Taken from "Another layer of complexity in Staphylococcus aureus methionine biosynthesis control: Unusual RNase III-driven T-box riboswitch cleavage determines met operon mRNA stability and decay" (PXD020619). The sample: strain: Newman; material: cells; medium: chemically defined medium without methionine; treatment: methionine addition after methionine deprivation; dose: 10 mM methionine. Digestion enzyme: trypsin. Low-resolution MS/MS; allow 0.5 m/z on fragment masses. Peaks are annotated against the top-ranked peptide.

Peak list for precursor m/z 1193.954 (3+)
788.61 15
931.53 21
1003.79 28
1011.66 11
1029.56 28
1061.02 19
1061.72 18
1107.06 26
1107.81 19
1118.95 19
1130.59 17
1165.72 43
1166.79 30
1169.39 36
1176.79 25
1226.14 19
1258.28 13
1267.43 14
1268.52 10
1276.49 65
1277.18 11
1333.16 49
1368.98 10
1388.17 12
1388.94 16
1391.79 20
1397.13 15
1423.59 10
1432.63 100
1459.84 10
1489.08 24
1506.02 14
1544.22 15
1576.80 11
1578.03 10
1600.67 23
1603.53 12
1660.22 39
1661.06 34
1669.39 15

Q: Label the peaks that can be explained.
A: 931.53 = y8; 1391.79 = y12; 1506.02 = y13 +N; 1576.80 = y14 +A; 1003.79 = y19(2+); 1061.02 = y20(2+) +D; 1118.95 = y21(2+) +D; 1169.39 = y22(2+) +T; 1276.49 = y24(2+) +TL; 1333.16 = y25(2+) +I; 1397.13 = y26(2+) +Q; 1432.63 = y27(2+) +A; 1489.08 = y28(2+) +L; 1603.53 = y30(2+) +TQ; 1029.56 = b9; 1130.59 = b10 +T; 1459.84 = b13 +LTD; 1368.98 = b26(2+); 1600.67 = b30(2+); 1011.66 = b9-H2O

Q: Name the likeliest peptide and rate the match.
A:
* MKDTQLAQITLTDDSTGAIANPIHLSTAYKHPK | confident, 99%